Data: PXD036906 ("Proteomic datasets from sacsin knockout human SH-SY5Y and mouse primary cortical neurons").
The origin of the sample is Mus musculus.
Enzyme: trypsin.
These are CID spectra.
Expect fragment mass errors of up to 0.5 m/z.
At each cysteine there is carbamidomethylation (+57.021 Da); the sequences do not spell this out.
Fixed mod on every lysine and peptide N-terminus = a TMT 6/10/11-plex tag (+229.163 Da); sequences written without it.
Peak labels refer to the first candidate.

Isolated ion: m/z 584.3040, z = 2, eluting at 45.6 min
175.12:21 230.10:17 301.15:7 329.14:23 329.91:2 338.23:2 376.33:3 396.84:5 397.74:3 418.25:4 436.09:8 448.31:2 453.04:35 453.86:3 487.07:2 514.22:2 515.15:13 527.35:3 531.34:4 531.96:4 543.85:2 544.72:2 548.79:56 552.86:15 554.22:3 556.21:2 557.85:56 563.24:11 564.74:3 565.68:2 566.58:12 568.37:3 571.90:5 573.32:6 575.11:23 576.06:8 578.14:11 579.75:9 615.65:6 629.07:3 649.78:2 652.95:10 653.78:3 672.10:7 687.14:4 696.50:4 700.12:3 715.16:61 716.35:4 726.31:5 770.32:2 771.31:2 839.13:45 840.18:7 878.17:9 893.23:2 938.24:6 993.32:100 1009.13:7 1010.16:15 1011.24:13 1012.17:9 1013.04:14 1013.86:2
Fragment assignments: 175.12 -> y1+; 453.04 -> y3+; 652.95 -> y5+; 839.13 -> y6+; 329.14 -> b1+; 515.15 -> b2+; 715.16 -> b4+; 878.17 -> b5+; 993.32 -> b6+; 436.09 -> y3-NH3+; 301.15 -> a1+; 487.07 -> a2+; 575.11 -> precursor-H2O++; 453.86 -> y3+ isotope; 653.78 -> y5+ isotope; 716.35 -> b4+ isotope; 840.18 -> y6+ isotope
Leading candidate: VWAEYDR (90%)
PTMs: only the fixed ones; Molecular formula: C51[13C]4H79N12[15N]O15; Calculated mass: 1166.5923 Da; Precursor mass error: +1.0 ppm; Protein match: Voltage-dependent R-type calcium channel subunit alpha-1E (Cacna1e, Q61290); Protein positions: 1750-1756; Measured neutral mass: 1166.593 Da; Residues whose order the peaks leave open: A3-E4